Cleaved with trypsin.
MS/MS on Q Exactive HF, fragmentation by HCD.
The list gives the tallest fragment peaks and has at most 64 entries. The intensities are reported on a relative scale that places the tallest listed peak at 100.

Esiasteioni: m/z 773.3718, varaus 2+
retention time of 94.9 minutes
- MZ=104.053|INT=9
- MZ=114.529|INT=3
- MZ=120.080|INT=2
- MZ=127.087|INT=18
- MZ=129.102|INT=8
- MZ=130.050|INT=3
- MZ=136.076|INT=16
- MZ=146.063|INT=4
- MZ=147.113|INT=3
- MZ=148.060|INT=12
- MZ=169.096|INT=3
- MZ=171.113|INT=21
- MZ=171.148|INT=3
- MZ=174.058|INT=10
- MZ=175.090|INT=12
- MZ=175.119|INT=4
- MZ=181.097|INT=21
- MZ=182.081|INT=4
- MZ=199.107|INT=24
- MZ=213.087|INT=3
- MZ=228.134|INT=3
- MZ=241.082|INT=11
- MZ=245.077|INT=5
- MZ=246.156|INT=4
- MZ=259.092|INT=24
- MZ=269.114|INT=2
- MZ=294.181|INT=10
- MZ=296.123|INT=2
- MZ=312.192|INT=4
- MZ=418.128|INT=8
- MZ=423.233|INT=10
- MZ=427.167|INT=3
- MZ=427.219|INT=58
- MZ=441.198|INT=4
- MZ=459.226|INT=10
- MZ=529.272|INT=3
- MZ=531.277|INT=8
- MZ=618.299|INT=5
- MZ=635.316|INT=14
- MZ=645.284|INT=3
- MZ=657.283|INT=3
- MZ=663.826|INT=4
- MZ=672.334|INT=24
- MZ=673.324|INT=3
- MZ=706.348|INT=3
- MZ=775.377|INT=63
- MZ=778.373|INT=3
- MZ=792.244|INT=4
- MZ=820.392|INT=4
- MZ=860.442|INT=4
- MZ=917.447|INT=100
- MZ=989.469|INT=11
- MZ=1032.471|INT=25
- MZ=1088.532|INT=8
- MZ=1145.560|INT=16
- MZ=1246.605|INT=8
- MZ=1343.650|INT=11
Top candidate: AMPTLDPNAPDFTR 99%
PTMs: none
Elemental formula: C67H104N18O22S
Calculated mass: 1544.7293 Da
Precursor error: -0.2 ppm
Explained intensity: 49%
Order taken from the database: A1-M2, P10-D11, F12-T13
Explained peaks:
ion	m/z
Imm-M	104.053
Imm-F	120.080
a2	175.090
y1	175.119
internal-PTL-H2O	294.181
internal-PTL	312.192
y3	423.233
internal-PTLD	427.219
y8^2+	459.226
y5	635.316
y12-NH3^2+	663.826
y12^2+	672.334
y6	706.348
y7	820.392
y8	917.447
y9	1032.471
y10	1145.560
y11	1246.605
y12	1343.650